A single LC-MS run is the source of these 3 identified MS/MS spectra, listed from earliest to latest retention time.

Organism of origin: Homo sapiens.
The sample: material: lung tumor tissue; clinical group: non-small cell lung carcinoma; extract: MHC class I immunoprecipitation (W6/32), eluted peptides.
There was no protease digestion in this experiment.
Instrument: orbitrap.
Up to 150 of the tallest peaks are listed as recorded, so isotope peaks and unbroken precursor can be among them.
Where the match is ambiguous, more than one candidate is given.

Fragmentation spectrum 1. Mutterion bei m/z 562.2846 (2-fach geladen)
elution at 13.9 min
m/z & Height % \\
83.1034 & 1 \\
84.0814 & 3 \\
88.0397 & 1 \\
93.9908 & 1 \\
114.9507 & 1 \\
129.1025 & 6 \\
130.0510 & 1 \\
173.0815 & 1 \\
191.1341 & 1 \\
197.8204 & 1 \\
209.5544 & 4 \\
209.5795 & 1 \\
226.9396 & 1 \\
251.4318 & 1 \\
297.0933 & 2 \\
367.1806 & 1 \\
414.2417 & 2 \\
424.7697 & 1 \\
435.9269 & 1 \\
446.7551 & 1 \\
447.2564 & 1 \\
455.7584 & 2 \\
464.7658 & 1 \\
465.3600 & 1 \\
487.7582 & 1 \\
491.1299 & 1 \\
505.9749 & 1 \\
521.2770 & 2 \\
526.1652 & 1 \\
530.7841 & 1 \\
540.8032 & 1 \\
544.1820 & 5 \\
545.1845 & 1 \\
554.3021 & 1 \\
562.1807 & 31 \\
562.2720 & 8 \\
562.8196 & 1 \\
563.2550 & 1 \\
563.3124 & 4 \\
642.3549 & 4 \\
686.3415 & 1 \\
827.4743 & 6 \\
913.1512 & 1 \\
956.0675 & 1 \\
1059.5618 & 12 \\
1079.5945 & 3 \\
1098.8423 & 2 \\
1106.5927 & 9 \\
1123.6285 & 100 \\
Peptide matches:
  KRLEDGKM(ox)M | strong, 85%
PTMs: oxidation on M8
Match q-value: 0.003
Order not fixed by the main ion series: K1-D5, G6-K7
What each peak is: 84.0814: imm K-NH3, 88.0397: imm D, 297.0933: y2, 414.2417: b7^2+, 487.7582: b8^2+, 642.3549: b5, 827.4743: b7

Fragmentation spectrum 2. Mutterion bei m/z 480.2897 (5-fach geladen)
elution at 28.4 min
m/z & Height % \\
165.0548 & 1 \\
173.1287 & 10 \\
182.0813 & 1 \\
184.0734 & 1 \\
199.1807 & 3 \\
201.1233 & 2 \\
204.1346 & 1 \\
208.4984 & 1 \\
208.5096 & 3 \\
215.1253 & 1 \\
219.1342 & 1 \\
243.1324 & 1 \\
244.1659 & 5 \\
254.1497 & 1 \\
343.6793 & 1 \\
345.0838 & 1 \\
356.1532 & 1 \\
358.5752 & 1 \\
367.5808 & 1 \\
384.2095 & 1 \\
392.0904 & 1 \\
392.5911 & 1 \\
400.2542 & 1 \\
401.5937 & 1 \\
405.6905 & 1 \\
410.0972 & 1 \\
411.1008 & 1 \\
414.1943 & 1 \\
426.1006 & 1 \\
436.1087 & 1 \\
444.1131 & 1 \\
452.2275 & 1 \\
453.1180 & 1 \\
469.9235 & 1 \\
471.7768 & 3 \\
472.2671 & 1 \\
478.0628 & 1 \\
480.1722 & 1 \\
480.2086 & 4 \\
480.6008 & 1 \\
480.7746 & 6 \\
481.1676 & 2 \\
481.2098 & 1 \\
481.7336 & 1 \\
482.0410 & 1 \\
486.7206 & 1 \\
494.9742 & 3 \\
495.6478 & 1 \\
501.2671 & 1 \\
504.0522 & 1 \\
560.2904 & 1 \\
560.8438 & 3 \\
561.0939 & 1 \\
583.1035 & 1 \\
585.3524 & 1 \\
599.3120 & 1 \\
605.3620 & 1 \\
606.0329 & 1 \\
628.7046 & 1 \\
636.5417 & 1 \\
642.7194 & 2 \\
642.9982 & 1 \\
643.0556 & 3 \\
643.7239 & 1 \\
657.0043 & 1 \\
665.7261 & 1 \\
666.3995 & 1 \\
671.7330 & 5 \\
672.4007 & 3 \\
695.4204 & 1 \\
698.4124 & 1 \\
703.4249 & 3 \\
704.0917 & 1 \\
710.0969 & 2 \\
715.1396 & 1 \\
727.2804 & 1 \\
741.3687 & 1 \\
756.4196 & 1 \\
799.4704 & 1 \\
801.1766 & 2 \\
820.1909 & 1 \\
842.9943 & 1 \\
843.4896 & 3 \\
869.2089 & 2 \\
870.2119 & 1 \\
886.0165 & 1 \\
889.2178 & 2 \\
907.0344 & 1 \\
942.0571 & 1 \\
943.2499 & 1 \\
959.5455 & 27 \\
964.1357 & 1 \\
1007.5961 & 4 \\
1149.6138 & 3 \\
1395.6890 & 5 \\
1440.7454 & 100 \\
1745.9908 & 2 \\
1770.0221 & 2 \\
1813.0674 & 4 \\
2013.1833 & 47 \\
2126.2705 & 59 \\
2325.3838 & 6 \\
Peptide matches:
  ASIISLKSDKKRKLEAKQEPK | strong, 90%
PTMs: none
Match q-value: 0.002
Order not fixed by the main ion series: A1-I3, K10-K17, Q18-E19, P20-K21
What each peak is: 244.1659: y2, 254.1497: b3-H2O, 494.9742: y12^3+, 501.2671: y4, 642.7194: y16^3+, 643.0556: y16^3+ 13C, 671.7330: y17^3+, 799.4704: y13^2+, 842.9943: y14^2+, 907.0344: y15^2+, 1813.0674: y15, 2013.1833: y17, 2126.2705: y18

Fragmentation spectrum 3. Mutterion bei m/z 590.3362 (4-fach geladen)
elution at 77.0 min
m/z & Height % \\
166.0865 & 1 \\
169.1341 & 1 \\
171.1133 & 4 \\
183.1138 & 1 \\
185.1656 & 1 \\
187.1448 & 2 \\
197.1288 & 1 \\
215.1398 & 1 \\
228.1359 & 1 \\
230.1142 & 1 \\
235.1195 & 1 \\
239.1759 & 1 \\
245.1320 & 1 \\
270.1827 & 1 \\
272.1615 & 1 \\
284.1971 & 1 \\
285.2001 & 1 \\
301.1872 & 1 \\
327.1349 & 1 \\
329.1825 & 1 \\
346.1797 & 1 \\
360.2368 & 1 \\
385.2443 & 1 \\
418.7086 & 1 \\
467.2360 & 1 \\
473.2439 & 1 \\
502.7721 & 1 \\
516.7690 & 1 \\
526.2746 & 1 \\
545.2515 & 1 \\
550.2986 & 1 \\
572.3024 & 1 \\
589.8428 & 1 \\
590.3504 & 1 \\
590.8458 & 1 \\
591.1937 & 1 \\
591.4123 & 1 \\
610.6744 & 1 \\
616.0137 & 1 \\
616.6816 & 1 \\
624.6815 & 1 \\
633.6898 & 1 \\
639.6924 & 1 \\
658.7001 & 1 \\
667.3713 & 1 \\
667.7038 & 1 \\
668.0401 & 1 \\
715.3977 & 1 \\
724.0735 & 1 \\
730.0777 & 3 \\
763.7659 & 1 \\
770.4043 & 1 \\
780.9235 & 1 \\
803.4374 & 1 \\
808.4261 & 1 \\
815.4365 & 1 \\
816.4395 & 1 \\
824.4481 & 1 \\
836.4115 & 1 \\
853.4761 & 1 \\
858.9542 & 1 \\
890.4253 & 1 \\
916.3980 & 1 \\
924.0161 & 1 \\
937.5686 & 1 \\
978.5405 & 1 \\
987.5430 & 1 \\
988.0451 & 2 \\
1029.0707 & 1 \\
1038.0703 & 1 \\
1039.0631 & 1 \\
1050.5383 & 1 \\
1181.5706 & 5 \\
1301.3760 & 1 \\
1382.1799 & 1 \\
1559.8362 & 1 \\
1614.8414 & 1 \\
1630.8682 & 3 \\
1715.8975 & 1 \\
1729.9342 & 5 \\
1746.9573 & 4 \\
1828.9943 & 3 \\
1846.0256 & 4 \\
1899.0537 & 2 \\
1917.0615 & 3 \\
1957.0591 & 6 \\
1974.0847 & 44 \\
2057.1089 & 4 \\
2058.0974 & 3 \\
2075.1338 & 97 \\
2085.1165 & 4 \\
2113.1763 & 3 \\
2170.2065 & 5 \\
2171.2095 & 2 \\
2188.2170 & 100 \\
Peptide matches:
  AVITGAVVAAVMWRRKSSDRKG | strong, 90%
PTMs: none
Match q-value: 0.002
Order not fixed by the main ion series: A1-V2, A9-D19, R20-G22
What each peak is: 171.1133: b2, 187.1448: int. IT-CO, 197.1288: int. IT-H2O, 215.1398: int. IT, 228.1359: int. GAV, 230.1142: int. TGA, 270.1827: int. AVV, 272.1615: int. ITG, 284.1971: b3, 285.2001: b3 13C, 329.1825: int. TGAV, 360.2368: y3, 385.2443: b4, 616.0137: y16^3+, 639.6924: y17^3+, 658.7001: y18^3+, 730.0777: y20^3+, 815.4365: y14-H2O^2+, 824.4481: y14^2+, 978.5405: y18-H2O^2+, 987.5430: y18^2+, 988.0451: y18^2+ 13C, 1029.0707: y19-H2O^2+, 1038.0703: y19^2+, 1559.8362: y13-NH3, 1630.8682: y14-NH3, 1729.9342: y15-NH3, 1746.9573: y15, 1828.9943: y16-NH3, 1846.0256: y16, 1899.0537: y17-H2O, 1917.0615: y17, 1957.0591: y18-NH3, 1974.0847: y18, 2057.1089: y19-H2O, 2058.0974: y19-H2O 13C, 2075.1338: y19, 2170.2065: y20-H2O, 2171.2095: y20-H2O 13C, 2188.2170: y20
Probably mixed in: KYPHYFPVM (2+), giving 346.1797: y3, 526.2746: b4, 836.4115: b6, 890.4253: y7